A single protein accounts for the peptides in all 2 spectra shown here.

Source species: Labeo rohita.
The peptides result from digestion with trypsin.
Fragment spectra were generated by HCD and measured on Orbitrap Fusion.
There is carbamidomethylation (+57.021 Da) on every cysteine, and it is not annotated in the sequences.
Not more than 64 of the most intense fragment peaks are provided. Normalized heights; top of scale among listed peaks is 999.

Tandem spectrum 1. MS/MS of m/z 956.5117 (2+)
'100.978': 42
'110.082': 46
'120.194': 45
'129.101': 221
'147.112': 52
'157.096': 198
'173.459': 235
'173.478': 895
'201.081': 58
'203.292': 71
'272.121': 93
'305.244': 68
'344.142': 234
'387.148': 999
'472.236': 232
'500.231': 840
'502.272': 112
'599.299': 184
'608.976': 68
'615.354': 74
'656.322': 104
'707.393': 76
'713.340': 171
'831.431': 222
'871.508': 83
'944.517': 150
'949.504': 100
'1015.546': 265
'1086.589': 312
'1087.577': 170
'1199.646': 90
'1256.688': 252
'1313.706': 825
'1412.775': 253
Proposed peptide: [+43.0058]-IDDLVGGLAALSELHAFK
Est. probability: 90%
Not ruled out: none close
Fragment ions:
a1	129.101
y1	147.112
b1	157.096
b2	272.121
internal DDL	344.142
b3	387.148
a4	472.236
b4	500.231
y4	502.272
b5	599.299
y5	615.354
b6	656.322
b7	713.340
y7	831.431
y8	944.517
y9	1015.546
y10	1086.589
y12	1256.688
y13	1313.706
y14	1412.775

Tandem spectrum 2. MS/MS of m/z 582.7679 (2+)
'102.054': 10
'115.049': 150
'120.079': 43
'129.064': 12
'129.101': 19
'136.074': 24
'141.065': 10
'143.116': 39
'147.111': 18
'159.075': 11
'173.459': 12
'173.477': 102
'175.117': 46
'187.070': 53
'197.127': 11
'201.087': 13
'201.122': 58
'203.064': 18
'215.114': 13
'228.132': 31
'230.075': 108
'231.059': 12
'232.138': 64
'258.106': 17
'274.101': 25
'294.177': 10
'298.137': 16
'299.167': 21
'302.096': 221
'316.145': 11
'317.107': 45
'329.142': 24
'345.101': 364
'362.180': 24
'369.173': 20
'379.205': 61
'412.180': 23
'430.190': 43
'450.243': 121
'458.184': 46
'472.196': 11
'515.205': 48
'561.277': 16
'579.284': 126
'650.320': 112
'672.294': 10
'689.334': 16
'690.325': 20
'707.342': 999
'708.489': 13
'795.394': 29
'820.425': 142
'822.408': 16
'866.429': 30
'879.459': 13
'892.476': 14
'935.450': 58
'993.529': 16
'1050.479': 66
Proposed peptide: [+43.0058]-ADDIGAEAFGR
Est. probability: 90%
Not ruled out: none close
Fragment ions:
E immonium	102.054
b1	115.049
F immonium	120.079
internal GA	129.064
y1	175.117
internal AE	201.087
internal DD-28	203.064
y2-17	215.114
b2	230.075
internal DD	231.059
y2	232.138
internal GAE	258.106
a3	317.107
internal GAEA	329.142
b3	345.101
y3-17	362.180
y3	379.205
a4	430.190
y4	450.243
b4	458.184
b5	515.205
y5-18	561.277
y5	579.284
y6	650.320
y7-18	689.334
y7	707.342
y8	820.425
y9	935.450
y10	1050.479

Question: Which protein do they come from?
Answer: Hemoglobin subunit alpha (ROHU_017595, A0A498MPP4).

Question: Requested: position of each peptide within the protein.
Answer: ADDIGAEAFGR (22-32), IDDLVGGLAALSELHAFK (75-92).

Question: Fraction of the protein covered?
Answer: That is 29 of 143 residues, so 20%.